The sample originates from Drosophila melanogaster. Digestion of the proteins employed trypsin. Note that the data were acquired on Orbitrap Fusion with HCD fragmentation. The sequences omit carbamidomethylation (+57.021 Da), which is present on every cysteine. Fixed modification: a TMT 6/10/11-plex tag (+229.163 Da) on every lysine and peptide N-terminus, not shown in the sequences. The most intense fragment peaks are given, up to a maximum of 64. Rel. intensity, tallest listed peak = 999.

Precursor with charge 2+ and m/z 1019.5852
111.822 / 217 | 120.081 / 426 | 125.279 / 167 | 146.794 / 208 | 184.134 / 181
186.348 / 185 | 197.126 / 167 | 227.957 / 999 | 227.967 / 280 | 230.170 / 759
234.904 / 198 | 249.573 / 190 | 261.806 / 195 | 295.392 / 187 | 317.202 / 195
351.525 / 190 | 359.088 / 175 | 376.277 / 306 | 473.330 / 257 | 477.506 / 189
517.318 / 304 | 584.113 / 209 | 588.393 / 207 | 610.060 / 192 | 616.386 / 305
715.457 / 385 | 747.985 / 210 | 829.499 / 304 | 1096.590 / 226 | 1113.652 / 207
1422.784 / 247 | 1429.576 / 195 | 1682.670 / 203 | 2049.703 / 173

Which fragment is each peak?
y1 +K 376.277, y7 1096.590, y10 +VNI 1422.784, b1 +S 317.202, b3 +LS 517.318, b4 +V 616.386, b5 +V 715.457, b6 +N 829.499, a4 588.393, imm(F) 120.081, intact tag 230.170

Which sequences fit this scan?
1) SLSVVNIFLEEMAK (99%)

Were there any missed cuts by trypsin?
Zero.

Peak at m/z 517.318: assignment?
mz=517.318; ion=b3; description=the first 3 residues (SLS), charge 1+

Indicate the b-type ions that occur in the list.
b1, b3, b4, b5 and b6.

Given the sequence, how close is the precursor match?
-1.3 ppm, based on a calculated m/z of 1019.5866.